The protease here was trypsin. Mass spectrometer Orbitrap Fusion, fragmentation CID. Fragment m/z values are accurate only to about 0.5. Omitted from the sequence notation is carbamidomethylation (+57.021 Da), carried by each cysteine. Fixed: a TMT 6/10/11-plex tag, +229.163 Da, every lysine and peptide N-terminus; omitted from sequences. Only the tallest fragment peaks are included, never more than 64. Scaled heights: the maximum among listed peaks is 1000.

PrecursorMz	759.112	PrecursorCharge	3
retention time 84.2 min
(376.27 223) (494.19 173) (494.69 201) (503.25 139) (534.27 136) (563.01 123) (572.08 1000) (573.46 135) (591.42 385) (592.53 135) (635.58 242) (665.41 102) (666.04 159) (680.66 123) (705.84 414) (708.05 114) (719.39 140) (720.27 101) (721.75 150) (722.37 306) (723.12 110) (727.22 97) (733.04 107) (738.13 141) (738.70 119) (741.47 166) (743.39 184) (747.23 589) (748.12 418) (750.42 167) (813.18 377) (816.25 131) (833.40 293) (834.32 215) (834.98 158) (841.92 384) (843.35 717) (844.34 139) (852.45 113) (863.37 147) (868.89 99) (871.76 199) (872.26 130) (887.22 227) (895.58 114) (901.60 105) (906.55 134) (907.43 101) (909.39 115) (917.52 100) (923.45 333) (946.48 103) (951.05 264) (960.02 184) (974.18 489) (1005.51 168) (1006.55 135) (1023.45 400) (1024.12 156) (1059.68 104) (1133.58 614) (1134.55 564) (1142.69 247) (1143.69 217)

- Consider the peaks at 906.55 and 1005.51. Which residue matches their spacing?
  The two peaks differ by 98.96; this matches valine (V), residue mass 99.07.

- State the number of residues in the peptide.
  Peptide length = 17 residues.

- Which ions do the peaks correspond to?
  376.27,y1
534.27,y3
572.08,y9²⁺
591.42,y4
592.53,y4 isotope
665.41,b10²⁺
719.39,y5
722.37,b11²⁺
833.40,y6
843.35,b13²⁺
871.76,b14²⁺
906.55,b6
946.48,y7
974.18,y16²⁺
1005.51,b7
1006.55,b7 isotope
1133.58,b8
1142.69,y9
1143.69,y9 isotope

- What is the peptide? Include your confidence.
  VFITDTVQPVINQGGTK (almost certain, 99%)

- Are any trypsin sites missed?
  There are none.

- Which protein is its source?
  Uncharacterized lipoprotein YbaY (ybaY, P77717), residues 129 to 145.

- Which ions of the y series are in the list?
  y1, y3, y4, y5, y6, y7, y9 and y16.